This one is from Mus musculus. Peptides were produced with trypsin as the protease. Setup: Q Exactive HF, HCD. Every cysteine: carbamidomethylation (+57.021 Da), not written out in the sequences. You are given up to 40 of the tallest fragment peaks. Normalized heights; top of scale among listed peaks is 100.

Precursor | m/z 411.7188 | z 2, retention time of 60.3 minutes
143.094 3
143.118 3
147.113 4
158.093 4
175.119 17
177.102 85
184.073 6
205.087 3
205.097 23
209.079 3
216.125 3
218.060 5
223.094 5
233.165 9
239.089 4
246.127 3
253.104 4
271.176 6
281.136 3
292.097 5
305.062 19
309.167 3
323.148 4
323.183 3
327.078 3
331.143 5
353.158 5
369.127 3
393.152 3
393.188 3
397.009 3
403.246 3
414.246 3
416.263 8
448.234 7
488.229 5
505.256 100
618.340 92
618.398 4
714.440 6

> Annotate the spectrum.
158.093 -> y1-17, 175.119 -> y1, 177.102 -> a2, 205.097 -> b2, 218.060 -> int. GC, 271.176 -> y2-17, 331.143 -> int. LGC, 448.234 -> y3, 488.229 -> y4-17, 505.256 -> y4, 618.340 -> y5

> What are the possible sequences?
GFLGCIR, 95%

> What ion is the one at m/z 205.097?
m/z 205.097 is assigned as b2, that is, the first 2 residues (GF), charge 1+.

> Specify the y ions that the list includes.
y1, y3, y4 and y5.

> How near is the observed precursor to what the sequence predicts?
A theoretical m/z of 411.7182 puts the error at +1.5 ppm.

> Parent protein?
Contactin-associated protein like 5-1 (Cntnap5a, Q0V8T9), residues 925 to 931 (other genes whose proteins hold it: 4).